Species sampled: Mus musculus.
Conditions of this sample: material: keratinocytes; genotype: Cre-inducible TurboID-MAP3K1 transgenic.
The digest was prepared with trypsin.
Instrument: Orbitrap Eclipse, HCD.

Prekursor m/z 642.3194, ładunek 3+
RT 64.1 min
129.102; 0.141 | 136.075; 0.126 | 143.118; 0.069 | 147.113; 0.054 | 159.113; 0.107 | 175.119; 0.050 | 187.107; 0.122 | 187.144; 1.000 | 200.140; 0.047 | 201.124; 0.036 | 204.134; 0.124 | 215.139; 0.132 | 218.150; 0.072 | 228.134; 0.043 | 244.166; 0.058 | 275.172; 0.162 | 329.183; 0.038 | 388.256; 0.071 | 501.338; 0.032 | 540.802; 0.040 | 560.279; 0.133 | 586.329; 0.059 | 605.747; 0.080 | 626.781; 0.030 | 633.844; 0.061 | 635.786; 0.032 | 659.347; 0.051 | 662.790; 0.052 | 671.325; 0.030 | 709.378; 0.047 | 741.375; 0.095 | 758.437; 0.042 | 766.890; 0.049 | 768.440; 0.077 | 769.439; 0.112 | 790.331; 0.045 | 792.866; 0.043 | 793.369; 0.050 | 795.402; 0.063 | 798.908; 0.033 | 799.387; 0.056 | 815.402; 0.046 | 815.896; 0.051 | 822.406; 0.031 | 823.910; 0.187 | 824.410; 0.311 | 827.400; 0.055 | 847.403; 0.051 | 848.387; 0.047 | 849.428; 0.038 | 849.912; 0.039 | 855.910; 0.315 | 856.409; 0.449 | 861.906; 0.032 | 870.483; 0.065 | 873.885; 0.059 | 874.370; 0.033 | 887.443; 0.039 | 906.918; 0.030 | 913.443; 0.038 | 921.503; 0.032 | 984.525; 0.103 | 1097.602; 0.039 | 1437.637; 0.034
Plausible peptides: no reliable match